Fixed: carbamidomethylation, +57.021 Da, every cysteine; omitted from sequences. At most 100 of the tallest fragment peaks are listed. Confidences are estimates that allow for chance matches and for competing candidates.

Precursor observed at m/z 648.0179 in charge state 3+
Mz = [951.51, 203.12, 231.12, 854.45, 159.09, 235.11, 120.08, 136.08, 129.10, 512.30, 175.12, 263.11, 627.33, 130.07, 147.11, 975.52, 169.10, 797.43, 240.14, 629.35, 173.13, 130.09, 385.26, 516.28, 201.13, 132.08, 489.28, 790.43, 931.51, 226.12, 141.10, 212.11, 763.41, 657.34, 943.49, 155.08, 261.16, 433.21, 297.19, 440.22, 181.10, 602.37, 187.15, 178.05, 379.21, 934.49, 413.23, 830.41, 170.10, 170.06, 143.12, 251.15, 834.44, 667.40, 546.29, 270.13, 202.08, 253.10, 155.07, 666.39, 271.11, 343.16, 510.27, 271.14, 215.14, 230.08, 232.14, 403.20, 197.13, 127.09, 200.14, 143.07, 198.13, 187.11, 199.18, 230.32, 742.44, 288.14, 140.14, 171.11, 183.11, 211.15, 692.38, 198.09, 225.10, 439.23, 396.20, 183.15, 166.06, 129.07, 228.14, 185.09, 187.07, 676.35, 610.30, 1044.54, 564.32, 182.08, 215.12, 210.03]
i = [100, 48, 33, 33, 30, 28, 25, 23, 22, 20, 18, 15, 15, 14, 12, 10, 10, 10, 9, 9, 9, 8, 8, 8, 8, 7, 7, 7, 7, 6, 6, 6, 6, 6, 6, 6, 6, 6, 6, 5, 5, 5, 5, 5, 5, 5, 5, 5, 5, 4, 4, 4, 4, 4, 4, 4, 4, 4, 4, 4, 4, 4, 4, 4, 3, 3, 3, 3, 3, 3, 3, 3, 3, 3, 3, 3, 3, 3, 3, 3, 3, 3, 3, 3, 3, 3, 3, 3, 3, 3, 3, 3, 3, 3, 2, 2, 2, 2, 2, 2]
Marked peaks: {"175.12": "y1", "232.14": "y2", "489.28": "y5", "602.37": "y6", "790.43": "y8", "975.52": "y10", "251.15": "b2", "379.21": "b3", "516.28": "b4", "629.35": "b5", "742.44": "b6", "215.12": "y2-17"}
Interpretation: IHQHILPQGQGMLSGIGR
Assignment confidence: highly likely, 90%
PTMs: none
Monoisotopic mass: 1941.0367 Da
Share of listed intensity explained: 10%
Backbone bonds with an ion: 11 of 17
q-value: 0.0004
Protein: Nuclear pore complex protein Nup133 (NUP133, Q8WUM0)
Position in protein: 240-257
Observed mass: 1941.032 Da
Order taken from the database: I1-H2, P7-Q8, G9-Q10, G11-M12, S14-I16

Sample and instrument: organism=Homo sapiens. Proximity-labelling proteomics to find proteins interacting with the Kv1.3 potassium channel in Jurkat T cells. TurboID was fused to the N or C terminus of Kv1.3, or to a C-terminal fusion lacking the PDZ-binding motif, and stably expressed. Biotinylated proteins (streptavidin pull-down) and whole-cell proteomes were compared with untransduced control cells (n=3 per group). Conditions of this sample: strain: Jurkat clone E6-1; material: cells; medium: RPMI-1640 with 10% FBS. Digestion enzyme: trypsin. Which instrument? Q Exactive. Note that fragments of known charge are reported as if singly charged.